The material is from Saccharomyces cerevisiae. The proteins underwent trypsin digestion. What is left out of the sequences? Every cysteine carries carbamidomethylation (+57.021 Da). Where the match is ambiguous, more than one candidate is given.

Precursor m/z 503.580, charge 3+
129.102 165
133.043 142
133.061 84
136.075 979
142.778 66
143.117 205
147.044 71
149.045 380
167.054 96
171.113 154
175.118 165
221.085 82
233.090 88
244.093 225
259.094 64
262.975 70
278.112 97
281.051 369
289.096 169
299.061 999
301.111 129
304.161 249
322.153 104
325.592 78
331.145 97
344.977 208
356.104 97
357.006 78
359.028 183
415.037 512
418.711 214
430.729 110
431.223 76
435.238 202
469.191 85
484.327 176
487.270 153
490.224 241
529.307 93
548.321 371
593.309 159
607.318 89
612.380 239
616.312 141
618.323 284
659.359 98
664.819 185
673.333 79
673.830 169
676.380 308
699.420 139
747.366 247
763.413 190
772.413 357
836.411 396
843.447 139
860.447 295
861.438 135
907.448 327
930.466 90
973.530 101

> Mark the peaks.
Imm-Y (136.075), y(1) (175.118), b(2) (278.112), y(2) (304.161), y(7)++ (430.729), y(8)++ (487.270), y(4) (490.224), y(10)++ (616.312), y(5) (618.323), y(11)-NH3++ (664.819), y(11)++ (673.333), y(6) (747.366), y(7) (860.447), y(8) (973.530)

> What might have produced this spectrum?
{"YNEELLEKGEER": 0.99}